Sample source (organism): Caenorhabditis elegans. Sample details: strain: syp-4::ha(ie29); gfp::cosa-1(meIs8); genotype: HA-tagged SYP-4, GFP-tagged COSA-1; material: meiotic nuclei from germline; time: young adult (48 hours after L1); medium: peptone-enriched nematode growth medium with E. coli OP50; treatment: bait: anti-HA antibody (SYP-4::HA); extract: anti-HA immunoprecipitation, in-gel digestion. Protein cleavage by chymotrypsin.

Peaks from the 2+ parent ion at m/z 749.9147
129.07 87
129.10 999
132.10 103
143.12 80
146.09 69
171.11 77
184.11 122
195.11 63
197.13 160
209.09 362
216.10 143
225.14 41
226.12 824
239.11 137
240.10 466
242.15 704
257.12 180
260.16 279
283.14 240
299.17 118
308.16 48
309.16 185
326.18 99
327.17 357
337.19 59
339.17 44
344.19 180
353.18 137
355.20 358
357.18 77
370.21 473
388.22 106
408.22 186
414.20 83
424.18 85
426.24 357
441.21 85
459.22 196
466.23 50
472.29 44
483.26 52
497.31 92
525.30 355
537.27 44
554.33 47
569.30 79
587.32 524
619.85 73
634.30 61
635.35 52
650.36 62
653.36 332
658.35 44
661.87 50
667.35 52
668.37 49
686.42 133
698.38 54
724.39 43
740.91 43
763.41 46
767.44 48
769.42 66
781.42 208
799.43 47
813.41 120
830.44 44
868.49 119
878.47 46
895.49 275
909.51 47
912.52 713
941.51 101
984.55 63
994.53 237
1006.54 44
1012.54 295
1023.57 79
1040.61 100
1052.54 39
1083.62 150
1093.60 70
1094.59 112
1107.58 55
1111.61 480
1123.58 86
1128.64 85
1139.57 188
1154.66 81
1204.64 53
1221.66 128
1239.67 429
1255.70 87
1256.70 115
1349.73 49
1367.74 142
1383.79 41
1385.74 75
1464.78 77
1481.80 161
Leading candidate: DKTNKPEKAVQQL, confident
Molecular formula: C64H111N19O22; Theoretical neutral mass: 1497.8151 Da; Explained intensity: 60%; Cleavages seen: 11 of 12; Organism: Caenorhabditis elegans; Measured neutral mass: 1497.815 Da; Cleavage: one end was not made by the enzyme
Fragment ions:
- 132.10: y1
- 226.12: b2-H2O
- 242.15: y2-H2O
- 260.16: y2
- 299.17: internal-AVQ
- 326.18: internal-KTN-H2O
- 327.17: b3-H2O
- 337.19: internal-KPE-H2O
- 344.19: internal-KTN
- 355.20: internal-KPE
- 370.21: y3-H2O
- 388.22: y3
- 426.24: internal-PEKA
- 441.21: b4-H2O
- 459.22: b4
- 472.29: internal-KTNK
- 525.30: internal-PEKAV
- 569.30: b5-H2O
- 587.32: b5
- 619.85: y11-NH3^2+
- 653.36: internal-PEKAVQ
- 686.42: y6
- 740.91: precursor-H2O^2+
- 813.41: b7
- 895.49: y8-NH3
- 912.52: y8
- 941.51: b8
- 984.55: a9
- 994.53: b9-H2O
- 1012.54: b9
- 1040.61: y9
- 1083.62: a10
- 1093.60: b10-H2O
- 1094.59: b10-NH3
- 1111.61: b10
- 1154.66: y10
- 1221.66: b11-H2O
- 1239.67: b11
- 1255.70: y11
- 1256.70: y11 iso1
- 1349.73: b12-H2O
- 1367.74: b12
- 1383.79: y12